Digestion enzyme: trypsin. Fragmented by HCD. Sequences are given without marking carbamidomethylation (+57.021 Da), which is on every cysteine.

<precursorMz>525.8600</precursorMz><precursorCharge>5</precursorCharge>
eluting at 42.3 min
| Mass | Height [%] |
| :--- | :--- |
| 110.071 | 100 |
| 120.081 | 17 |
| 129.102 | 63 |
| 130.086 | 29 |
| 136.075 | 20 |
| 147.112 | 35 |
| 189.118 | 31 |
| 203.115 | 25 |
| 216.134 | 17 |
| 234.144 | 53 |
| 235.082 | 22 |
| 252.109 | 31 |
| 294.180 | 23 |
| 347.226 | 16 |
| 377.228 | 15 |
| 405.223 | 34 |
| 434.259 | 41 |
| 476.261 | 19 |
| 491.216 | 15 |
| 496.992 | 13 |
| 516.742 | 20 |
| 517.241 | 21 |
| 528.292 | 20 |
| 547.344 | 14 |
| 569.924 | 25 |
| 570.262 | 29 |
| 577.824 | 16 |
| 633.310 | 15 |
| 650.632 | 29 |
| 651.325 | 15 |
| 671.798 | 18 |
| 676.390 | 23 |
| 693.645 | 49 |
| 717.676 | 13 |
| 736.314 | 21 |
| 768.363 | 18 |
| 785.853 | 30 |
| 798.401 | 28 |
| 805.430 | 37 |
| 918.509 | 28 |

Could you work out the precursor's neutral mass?
2624.264 Da. Working: subtract the proton mass 1.00728 from the m/z, then multiply by 5.

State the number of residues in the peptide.
A total of 23 residues.

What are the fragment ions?
147.112 = y1, 234.144 = y2, 347.226 = y3, 434.259 = y4, 547.344 = y5, 676.390 = y6, 805.430 = y7, 918.509 = y8, 528.292 = y9 2+, 577.824 = y10 2+, 405.223 = b4, 203.115 = b4 2+, 476.261 = b5, 768.363 = b7, 671.798 = b12 2+, 736.314 = b13 2+, 491.216 = b13 3+, 785.853 = b14 2+, 569.924 = b15 3+, 650.632 = b17 3+, 693.645 = b18 3+, 129.102 = y1-H2O, 130.086 = y1-NH3, 216.134 = y2-H2O, 377.228 = a4, 110.071 = imm H, 136.075 = imm Y, 570.262 = b15 3+ isotope

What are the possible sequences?
PGLHAYEKEDSDEVHLEELSLSK
Confidence in the match: 99%
Not ruled out: nothing close

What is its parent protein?
Lymphocyte-specific protein 1 (LSP1, P33241), residues 120 to 142.

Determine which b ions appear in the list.
b4, b5, b7, b12, b13, b14, b15, b17 and b18.

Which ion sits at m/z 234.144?
Identity of m/z 234.144: y2 - the last 2 residues (SK), charge 1+.